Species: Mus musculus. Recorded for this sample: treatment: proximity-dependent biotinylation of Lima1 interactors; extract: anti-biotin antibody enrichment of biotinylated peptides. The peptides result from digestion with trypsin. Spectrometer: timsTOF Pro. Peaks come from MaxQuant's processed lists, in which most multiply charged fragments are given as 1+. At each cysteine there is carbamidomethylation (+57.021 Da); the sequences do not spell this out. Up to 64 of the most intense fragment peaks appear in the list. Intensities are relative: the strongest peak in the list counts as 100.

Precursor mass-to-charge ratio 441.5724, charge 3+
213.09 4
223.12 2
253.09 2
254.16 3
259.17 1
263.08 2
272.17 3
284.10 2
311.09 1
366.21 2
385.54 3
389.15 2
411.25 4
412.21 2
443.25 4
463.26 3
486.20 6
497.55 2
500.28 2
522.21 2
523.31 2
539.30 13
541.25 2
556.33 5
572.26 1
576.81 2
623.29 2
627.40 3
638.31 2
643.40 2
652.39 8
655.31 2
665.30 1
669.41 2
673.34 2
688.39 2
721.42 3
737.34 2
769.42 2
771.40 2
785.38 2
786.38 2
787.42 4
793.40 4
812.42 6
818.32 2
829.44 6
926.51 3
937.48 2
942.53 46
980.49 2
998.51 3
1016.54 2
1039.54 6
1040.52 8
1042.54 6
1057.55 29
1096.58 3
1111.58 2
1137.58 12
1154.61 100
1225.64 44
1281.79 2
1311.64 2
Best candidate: PAPDLCIQRPR
Chance of being right: 0.99
Modified residues: only the fixed ones
Chemical formula: C56H95N19O16S
Theoretical neutral mass: 1321.6925 Da
Mass error: +2.2 ppm
Bond coverage: 8 of 10
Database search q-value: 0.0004
From protein: L-threonine 3-dehydrogenase, mitochondrial (Tdh, Q8K3F7)
Location: 182-192
Species: Mus musculus
Marked peaks: y(9) (1154.61), y(7) (942.53), y(10) (1225.64), y(8) (1057.55), y(4)-NH3 (539.30), y(9)-NH3 (1137.58), y(8)-NH3 (1040.52), y(5)-NH3 (652.39), internal-PDLC (486.20), y(8)-H2O (1039.54), y(6)-NH3 (812.42), y(6) (829.44), y(4) (556.33), internal-PD (213.09), y(3)-NH3 (411.25), y(9)³⁺ (385.54), y(7)-NH3²⁺ (463.26), y(2) (272.17), internal-DLC (389.15), y(5) (669.41)